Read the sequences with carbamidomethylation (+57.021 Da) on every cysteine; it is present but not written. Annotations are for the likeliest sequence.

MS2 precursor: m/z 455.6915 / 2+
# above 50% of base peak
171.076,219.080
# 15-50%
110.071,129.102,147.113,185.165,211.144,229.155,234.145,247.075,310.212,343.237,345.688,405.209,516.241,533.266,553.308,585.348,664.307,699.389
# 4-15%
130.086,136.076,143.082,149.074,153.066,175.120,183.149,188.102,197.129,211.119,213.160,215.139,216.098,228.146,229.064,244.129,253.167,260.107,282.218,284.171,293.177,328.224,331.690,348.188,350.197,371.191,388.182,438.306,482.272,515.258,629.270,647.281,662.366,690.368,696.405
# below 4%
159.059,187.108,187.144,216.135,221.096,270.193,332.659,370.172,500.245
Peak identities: 129.102 y1-H2O | 130.086 y1-NH3 | 147.113 y1 | 216.135 y2-H2O | 219.080 a2 | 229.064 b2-H2O | 234.145 y2 | 247.075 b2 | 332.659 y6(2+) | 348.188 y3 | 388.182 y4-NH3 | 405.209 y4 | 515.258 y5-H2O | 516.241 y5-NH3 | 533.266 y5 | 647.281 y6-NH3 | 664.307 y6
Candidate sequences:
* DMMQGNSK: 0.99
Mods: none | Molecular formula: C34H59N11O14S2 | Explained intensity: 42% | Cleavages seen: 6 of 7 | Neutral mass: 909.368 Da | Residues the ladder does not order: D1-M2

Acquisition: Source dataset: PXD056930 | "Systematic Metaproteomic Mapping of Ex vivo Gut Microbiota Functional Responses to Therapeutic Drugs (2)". Experimental condition: organism: human gut metagenome; material: feces (ex vivo cultured gut microbiota). The enzyme used for digestion was trypsin. For these measurements the instrument was Orbitrap Exploris 480 and fragmentation was done by HCD.